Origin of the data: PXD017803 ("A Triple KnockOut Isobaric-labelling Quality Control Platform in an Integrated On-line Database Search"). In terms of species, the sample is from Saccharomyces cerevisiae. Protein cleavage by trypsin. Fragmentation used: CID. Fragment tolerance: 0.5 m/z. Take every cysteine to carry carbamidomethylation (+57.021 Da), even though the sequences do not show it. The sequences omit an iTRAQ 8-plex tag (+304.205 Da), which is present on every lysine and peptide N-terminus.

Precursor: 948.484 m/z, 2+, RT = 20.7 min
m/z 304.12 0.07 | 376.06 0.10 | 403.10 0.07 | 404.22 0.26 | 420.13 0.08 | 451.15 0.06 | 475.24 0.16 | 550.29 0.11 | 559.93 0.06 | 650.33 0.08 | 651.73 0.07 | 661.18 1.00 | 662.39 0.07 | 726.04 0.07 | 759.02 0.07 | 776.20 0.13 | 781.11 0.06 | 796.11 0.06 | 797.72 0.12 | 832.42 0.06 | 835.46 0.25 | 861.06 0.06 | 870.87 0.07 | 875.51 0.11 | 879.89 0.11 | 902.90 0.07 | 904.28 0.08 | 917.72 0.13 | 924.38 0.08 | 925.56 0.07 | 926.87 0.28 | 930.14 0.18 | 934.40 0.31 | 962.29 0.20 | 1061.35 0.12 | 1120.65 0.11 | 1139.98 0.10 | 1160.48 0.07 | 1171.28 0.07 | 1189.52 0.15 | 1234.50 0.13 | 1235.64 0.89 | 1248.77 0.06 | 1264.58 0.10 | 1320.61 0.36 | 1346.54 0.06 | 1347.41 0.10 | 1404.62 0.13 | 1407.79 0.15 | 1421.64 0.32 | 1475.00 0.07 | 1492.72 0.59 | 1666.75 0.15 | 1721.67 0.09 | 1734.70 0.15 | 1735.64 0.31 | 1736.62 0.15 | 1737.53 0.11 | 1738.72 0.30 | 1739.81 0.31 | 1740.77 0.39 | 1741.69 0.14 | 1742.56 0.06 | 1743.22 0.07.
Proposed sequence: VATMQVWDTAGQER
Match confidence: 99%
Mods: only the fixed ones
Monoisotopic mass: 1894.9514 Da
Backbone bonds with an ion: 11 of 13
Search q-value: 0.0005
Organism: Saccharomyces cerevisiae
Measured neutral mass: 1894.953 Da
Ion assignments: 304.12 y2, 376.06 a1, 404.22 b1, 475.24 b2, 651.73 y11-18^2, 661.18 y6, 776.20 y7, 835.46 b5, 934.40 b6, 962.29 y8, 1061.35 y9, 1120.65 b7, 1189.52 y10, 1235.64 b8, 1320.61 y11, 1404.62 y12-17, 1407.79 b10, 1421.64 y12, 1492.72 y13, 1721.67 b13